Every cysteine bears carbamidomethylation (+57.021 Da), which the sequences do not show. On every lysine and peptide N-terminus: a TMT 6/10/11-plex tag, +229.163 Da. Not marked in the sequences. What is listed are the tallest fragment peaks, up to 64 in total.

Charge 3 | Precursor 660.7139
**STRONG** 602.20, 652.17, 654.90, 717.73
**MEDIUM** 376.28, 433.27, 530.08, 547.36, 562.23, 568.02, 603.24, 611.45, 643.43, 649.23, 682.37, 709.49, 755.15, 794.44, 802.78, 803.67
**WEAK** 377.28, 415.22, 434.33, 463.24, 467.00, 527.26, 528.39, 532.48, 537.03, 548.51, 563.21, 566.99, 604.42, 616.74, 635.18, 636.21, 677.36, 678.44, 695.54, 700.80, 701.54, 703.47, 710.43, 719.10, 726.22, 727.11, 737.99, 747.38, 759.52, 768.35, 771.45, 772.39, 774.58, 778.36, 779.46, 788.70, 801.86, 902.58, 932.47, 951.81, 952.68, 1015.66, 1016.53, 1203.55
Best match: YISPEIMASVLNGK, almost certain, 99%
Molecular formula: C84[13C]8H152N18[15N]2O25S
Theoretical neutral mass: 1979.1167 Da
Precursor error: +1.6 ppm
Bonds covered: 9 of 13
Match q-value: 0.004
Protein match: M-phase inducer phosphatase 1 (CDC25A, P30304)
Taxon: Homo sapiens
Neutral mass: 1979.120 Da
Residues whose order the peaks leave open: S3-I6, V10-L11
Annotation:
y1: 376.28
y2: 433.27
y3: 547.36
y5: 759.52
y12(2+): 737.99
y13(2+): 794.44
b6: 932.47
b7(2+): 532.48
b8(2+): 568.02
b9(2+): 611.45
b11(2+): 717.73
b12(2+): 774.58
b13(2+): 802.78
y4-17: 643.43
b9-18(2+): 602.20
b10-18(2+): 652.17
prec-18(3+): 654.90
y1+i: 377.28
y2+i: 434.33
y3+i: 548.51

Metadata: Organism: Homo sapiens. Conditions of this sample: material: cell line lysate. The digest was prepared with trypsin. MS instrument: Orbitrap Fusion | fragmentation: CID. The fragment scans are low resolution (about ±0.5 m/z).